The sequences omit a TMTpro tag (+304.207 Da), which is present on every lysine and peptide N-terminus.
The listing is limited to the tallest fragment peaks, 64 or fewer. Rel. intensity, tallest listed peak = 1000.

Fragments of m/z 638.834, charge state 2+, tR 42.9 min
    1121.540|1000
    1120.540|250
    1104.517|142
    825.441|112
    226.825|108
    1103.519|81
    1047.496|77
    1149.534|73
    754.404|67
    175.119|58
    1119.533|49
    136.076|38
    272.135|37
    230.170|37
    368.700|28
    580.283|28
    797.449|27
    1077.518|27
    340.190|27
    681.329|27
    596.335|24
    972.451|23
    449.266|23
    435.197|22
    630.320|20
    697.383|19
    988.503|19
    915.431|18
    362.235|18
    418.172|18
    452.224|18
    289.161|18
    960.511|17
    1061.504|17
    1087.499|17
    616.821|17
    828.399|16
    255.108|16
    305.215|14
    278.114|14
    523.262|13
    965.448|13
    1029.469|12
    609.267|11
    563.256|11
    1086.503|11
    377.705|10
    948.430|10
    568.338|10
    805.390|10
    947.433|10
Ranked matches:
  GSFTGAYNR 0.99
Modified residues: only the fixed ones | Calculated mass: 1275.6532 Da | Bonds covered: 8 of 8 | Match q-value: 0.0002 | Measured neutral mass: 1275.653 Da | Order not fixed by the main ion series: none
Fragment assignments:
    1121.540|1000 ?
    1120.540|250 ?
    1104.517|142 ?
    825.441|112 b6
    226.825|108 ?
    1103.519|81 ?
    1047.496|77 ?
    1149.534|73 ?
    754.404|67 b5
    175.119|58 y1
    1119.533|49 ?
    136.076|38 immonium Y
    272.135|37 y2-NH3
    230.170|37 ?
    368.700|28 ?
    580.283|28 y5
    797.449|27 a6
    1077.518|27 ?
    340.190|27 ?
    681.329|27 y6
    596.335|24 b3
    972.451|23 ?
    449.266|23 b2
    435.197|22 y3-NH3
    630.320|20 precursor-NH3^2+
    697.383|19 b4
    988.503|19 b7
    915.431|18 y8
    362.235|18 b1
    418.172|18 ?
    452.224|18 y3
    289.161|18 y2
    960.511|17 a7
    1061.504|17 ?
    1087.499|17 ?
    616.821|17 ?
    828.399|16 y7
    255.108|16 ?
    305.215|14 tag ion
    278.114|14 ?
    523.262|13 y4
    965.448|13 ?
    1029.469|12 ?
    609.267|11 ?
    563.256|11 y5-NH3
    1086.503|11 ?
    377.705|10 ?
    948.430|10 ?
    568.338|10 a3
    805.390|10 ?
    947.433|10 ?

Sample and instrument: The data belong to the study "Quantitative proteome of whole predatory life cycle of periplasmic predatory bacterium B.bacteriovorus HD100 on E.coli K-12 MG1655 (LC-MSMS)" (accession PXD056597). This sample is of Bdellovibrio bacteriovorus HD100 origin. Conditions of this sample: strain: HD100 and K-12 MG1655; material: cell pellet; genotype: wild type; medium: Ca/HEPES buffer. The protein sample was treated with trypsin for digestion. Spectra from Orbitrap Fusion Lumos.